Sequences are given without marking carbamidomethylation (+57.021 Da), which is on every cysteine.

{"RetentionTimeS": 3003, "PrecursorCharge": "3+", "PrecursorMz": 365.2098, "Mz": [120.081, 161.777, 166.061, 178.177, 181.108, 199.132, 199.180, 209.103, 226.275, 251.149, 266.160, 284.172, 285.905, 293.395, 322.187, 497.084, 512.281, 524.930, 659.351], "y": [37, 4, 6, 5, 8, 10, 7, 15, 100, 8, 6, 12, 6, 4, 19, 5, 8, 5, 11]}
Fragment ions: 120.081 -> immonium F | 181.108 -> a2 | 199.132 -> y3++ | 209.103 -> b2 | 251.149 -> int(HL) | 266.160 -> y2-H2O | 284.172 -> y2 | 322.187 -> b3 | 512.281 -> y4 | 659.351 -> y5
Potential peptides:
1) AHLLFDLHK [secure, 99%]
Chemical formula: C52H80N14O12
Mass error: -0.4 ppm
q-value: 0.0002
Taxon: Chlamydomonas reinhardtii
Observed mass: 1092.608 Da

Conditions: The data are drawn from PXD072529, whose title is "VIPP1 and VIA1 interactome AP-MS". The study's record names Synechocystis sp. PCC 6803 and Chlamydomonas reinhardtii. Experimental condition: extract: co-immunoprecipitation eluate, in-gel trypsin digest. Enzyme: trypsin. Note that fragmentation was by HCD.